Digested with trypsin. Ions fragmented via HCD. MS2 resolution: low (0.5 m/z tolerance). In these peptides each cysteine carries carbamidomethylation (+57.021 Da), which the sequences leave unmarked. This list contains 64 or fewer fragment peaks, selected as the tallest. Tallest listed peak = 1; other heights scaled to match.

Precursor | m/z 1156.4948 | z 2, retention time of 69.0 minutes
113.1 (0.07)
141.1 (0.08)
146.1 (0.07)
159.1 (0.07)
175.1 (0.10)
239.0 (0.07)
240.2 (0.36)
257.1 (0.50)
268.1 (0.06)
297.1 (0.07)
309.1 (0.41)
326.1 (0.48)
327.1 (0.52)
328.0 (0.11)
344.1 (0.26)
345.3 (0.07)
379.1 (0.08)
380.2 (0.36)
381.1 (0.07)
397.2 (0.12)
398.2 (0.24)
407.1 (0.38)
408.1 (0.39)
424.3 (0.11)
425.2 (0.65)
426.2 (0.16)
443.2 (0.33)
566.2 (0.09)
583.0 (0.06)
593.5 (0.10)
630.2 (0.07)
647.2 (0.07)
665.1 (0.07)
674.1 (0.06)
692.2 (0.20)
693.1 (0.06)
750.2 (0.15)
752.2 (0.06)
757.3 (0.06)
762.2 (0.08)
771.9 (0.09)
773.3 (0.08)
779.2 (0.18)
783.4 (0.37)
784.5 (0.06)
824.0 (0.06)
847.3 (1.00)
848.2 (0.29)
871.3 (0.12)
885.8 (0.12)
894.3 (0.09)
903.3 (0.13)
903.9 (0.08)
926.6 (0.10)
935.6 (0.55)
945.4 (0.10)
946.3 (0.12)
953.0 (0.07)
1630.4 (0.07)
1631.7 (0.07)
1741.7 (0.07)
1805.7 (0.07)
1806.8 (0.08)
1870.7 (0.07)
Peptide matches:
1. QQSVPAASSYDSPM[+15.9949]PPSM[+15.9949]EDR: 0.99
Elemental formula: C94H146N26O38S2; Intensity explained: 46%; Bonds covered: 8 of 20
Fragment assignments: 175.1 y1, 239.0 b2-H2O, 257.1 b2, 326.1 b3-H2O, 327.1 b3-NH3, 344.1 b3, 425.2 b4-H2O, 443.2 b4, 566.2 y4, 647.2 y11++, 750.2 y6, 752.2 b8-NH3, 847.3 y7, 848.2 y7 isotope, 935.6 y17++, 1631.7 a16